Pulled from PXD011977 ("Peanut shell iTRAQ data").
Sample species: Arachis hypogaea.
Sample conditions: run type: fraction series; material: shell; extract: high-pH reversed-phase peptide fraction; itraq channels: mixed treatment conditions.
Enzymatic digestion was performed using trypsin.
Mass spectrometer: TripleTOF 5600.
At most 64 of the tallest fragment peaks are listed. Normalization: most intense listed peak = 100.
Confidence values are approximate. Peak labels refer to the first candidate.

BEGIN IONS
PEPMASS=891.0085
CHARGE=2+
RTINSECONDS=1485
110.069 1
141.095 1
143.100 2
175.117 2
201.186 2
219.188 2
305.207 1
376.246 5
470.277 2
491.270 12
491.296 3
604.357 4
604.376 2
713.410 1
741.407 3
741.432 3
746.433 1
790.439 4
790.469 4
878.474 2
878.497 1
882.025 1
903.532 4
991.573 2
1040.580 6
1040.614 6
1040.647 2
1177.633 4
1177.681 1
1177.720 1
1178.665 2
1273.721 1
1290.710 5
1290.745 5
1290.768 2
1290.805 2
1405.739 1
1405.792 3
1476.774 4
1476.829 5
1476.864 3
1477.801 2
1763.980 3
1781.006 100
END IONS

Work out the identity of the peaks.
y1: 175.117
y7: 790.469
y8: 903.532
y9: 1040.614
y10: 1177.681
y11: 1290.745
y12: 1405.792
b1: 376.246
b2: 491.270
b3: 604.357
b4: 741.432
b5: 878.474
b6: 991.573
y11-17: 1273.721
b9-18: 1290.710
precursor: 1781.006
Imm-H: 110.069

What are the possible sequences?
(itraq8)-ADLHHLGLFLQGR (99%)

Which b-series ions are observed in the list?
b1, b2, b3, b4, b5 and b6.